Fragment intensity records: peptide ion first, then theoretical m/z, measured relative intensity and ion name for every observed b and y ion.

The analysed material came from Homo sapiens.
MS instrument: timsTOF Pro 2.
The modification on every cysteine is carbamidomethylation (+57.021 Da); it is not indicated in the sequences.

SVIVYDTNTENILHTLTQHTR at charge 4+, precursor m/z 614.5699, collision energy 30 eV
[
<p m="276.167" h="40"/> y2;
<p m="300.192" h="87"/> b3;
<p m="399.260" h="55"/> b4;
<p m="413.226" h="13"/> y3;
<p m="497.265" h="51"/> y8²⁺;
<p m="553.807" h="31"/> y9²⁺;
<p m="562.324" h="51"/> b5;
<p m="642.332" h="39"/> y5;
<p m="731.892" h="49"/> y12²⁺;
<p m="755.416" h="34"/> y6;
<p m="778.398" h="88"/> b7;
<p m="782.416" h="64"/> y13²⁺;
<p m="839.437" h="65"/> y14²⁺;
<p m="856.464" h="43"/> y7;
<p m="889.961" h="60"/> y15²⁺;
<p m="892.441" h="29"/> b8;
<p m="947.474" h="100"/> y16²⁺;
<p m="993.522" h="25"/> y8;
<p m="1029.006" h="40"/> y17²⁺
]

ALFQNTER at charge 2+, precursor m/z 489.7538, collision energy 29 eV
[
<p m="304.162" h="22"/> y2;
<p m="405.209" h="22"/> y3;
<p m="519.252" h="100"/> y4;
<p m="647.311" h="80"/> y5;
<p m="794.379" h="74"/> y6;
<p m="907.463" h="31"/> y7
]

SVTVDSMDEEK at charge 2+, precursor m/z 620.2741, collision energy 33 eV
[
<p m="288.155" h="100"/> b3;
<p m="405.198" h="32"/> y3;
<p m="520.225" h="46"/> y4;
<p m="651.265" h="16"/> y5;
<p m="738.297" h="48"/> y6;
<p m="853.324" h="72"/> y7;
<p m="952.393" h="25"/> y8;
<p m="1053.440" h="62"/> y9
]